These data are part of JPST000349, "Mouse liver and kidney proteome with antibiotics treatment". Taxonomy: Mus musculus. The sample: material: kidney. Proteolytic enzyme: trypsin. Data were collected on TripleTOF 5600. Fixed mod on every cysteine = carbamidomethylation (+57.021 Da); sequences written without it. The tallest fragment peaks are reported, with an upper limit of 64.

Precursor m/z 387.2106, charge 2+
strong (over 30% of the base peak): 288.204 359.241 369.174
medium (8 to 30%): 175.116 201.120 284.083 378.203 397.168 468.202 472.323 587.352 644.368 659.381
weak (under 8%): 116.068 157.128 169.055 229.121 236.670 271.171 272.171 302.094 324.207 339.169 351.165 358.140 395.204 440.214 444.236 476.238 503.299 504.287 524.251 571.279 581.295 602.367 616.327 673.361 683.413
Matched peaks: 359.241 (y3) | 288.204 (y2) | 472.323 (y4) | 468.202 (b5-H2O) | 397.168 (b4-H2O) | 175.116 (y1) | 587.352 (y5) | 284.083 (b3-H2O) | 644.368 (y6) | 378.203 (precursor-H2O^2) | 581.295 (b6-H2O) | 302.094 (b3) | 236.670 (y4^2)
Top candidate: EGDIAIR 99%
PTMs: none | Formula: C32H56N10O12 | Calculated monoisotopic mass: 772.4079 Da | Matched intensity: 67% | Backbone bonds with an ion: 6 of 6 | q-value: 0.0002 | Protein: Acyl-coenzyme A synthetase ACSM2, mitochondrial (Acsm2, Q8K0L3) | Position in protein: 408-414 | Species: Mus musculus | Neutral mass: 772.407 Da | Order not shown by the fragments: none